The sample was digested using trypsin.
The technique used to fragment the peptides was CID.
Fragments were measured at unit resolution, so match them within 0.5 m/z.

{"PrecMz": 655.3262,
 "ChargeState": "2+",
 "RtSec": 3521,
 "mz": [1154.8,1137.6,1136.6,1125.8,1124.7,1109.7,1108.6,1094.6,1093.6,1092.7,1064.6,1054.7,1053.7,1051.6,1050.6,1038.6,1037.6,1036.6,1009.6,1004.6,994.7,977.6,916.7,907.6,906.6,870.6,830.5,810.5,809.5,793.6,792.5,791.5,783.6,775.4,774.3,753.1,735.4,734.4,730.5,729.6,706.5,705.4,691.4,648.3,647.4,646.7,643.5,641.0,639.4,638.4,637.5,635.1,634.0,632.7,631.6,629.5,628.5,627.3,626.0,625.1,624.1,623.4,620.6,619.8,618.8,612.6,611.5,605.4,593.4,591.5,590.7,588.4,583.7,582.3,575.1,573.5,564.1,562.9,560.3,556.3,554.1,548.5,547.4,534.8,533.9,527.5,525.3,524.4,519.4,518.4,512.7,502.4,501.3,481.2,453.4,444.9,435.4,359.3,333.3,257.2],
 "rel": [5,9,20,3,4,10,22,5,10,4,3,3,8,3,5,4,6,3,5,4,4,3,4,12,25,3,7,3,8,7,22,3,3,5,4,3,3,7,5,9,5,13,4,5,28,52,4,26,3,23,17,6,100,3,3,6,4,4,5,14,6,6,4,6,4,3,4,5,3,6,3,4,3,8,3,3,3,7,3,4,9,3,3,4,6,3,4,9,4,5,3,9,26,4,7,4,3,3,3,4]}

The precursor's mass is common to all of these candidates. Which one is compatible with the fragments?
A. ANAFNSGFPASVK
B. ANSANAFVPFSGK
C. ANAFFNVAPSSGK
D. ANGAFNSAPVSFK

A
Ion types: b and y; matched: 18 for A, 8 for B, 8 for C and 8 for D.

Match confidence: 90%
What each peak is: 333.3 -> y3, 705.4 -> y7, 792.5 -> y8, 1053.7 -> y10, 1124.7 -> y11, 257.2 -> b3, 518.4 -> b5, 605.4 -> b6, 809.5 -> b8, 977.6 -> b10, 1064.6 -> b11, 554.1 -> y11-H2O(2+), 588.4 -> b6-NH3, 501.3 -> y5 or b5-NH3, 906.6 -> y9 or b9, 646.7 -> p-H2O(2+), 706.5 -> y7 13C, 793.6 -> y8 13C, 810.5 -> b8 13C, 1054.7 -> y10 13C, 1125.8 -> y11 13C